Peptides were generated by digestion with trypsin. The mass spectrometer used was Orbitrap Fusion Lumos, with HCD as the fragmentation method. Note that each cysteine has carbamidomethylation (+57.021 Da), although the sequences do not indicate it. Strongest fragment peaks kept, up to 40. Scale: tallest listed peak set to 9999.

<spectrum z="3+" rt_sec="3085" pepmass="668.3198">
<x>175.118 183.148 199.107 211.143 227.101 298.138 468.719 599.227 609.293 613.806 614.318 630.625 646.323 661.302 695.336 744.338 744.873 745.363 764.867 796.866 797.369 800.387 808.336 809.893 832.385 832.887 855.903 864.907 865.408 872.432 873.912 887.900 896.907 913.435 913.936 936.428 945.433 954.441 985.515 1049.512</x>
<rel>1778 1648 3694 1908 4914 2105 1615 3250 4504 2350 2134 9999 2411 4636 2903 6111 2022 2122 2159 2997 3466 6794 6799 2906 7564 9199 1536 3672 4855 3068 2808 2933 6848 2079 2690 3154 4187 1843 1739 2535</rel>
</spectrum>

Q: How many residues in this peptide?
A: The peptide has 17 residues.

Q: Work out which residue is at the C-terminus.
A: Residue: arginine (R).

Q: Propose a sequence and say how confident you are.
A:
* LPEAGEDLELKM[+15.9949]GENWR (prob. 0.99)

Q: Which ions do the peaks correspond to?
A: 630.625 = y16+++, 832.887 = y14++ isotope, 832.385 = y14++, 896.907 = y15++, 808.336 = y6+, 800.387 = y14-CH4SO++, 744.338 = y6-CH4SO+, 865.408 = y15-CH4SO++ isotope, 661.302 = y5+, 945.433 = y16++, 864.907 = y15-CH4SO++, 797.369 = y13++ isotope, 599.227 = int(PEAGED), 936.428 = y7+, 872.432 = y7-CH4SO+, 796.866 = y13++, 887.900 = y15-H2O++, 913.936 = y16-CH4SO++ isotope, 1049.512 = y8+, 646.323 = y10++, 764.867 = y13-CH4SO++, 298.138 = int(PEA), 913.435 = y16-CH4SO++, 211.143 = b2+, 954.441 = b9+, 175.118 = y1+, 985.515 = y8-CH4SO+, 183.148 = a2+, 468.719 = y7++